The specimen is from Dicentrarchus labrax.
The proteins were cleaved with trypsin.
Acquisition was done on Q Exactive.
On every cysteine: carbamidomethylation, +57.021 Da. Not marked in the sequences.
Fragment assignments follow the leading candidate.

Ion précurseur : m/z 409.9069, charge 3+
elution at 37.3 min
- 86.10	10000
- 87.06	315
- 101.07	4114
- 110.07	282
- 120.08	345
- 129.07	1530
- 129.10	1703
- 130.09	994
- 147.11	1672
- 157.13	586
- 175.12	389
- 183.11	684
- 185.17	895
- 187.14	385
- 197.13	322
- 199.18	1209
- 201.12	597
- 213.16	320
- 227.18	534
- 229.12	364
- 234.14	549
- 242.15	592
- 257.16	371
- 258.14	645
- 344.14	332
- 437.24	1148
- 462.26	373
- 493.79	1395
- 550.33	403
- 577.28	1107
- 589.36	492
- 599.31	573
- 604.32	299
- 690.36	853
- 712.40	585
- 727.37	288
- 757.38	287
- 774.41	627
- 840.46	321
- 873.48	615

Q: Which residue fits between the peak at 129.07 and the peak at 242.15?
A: Gap of 113.08 observed, consistent with residue mass 113.08 for leucine or isoleucine (L/I).

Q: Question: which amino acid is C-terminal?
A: It is lysine (K).

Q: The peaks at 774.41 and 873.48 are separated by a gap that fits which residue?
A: Observed difference: 99.07. Matching residue: valine (V). Residue mass: 99.07.

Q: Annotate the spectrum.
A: y(1) +K (147.11); y(6) (774.41); y(7) +V (873.48); y(7) 2+ (437.24); y(8) 2+ +L (493.79); y(9) 2+ +L (550.33); b(2) +GA (129.07); b(3) +L (242.15); y(1)-H2O (129.10); y(1)-NH3 (130.09); y(2)-H2O (257.16); y(2)-NH3 (258.14); y(6)-NH3 (757.38); a(2) (101.07); internal LV-CO (185.17); internal LL-CO (199.18); internal VE-CO (201.12); internal LV (213.16); internal LL (227.18); internal VE (229.12); L/I immonium (86.10)

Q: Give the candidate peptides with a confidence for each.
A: GALLVDRVEQK (prob. 99%)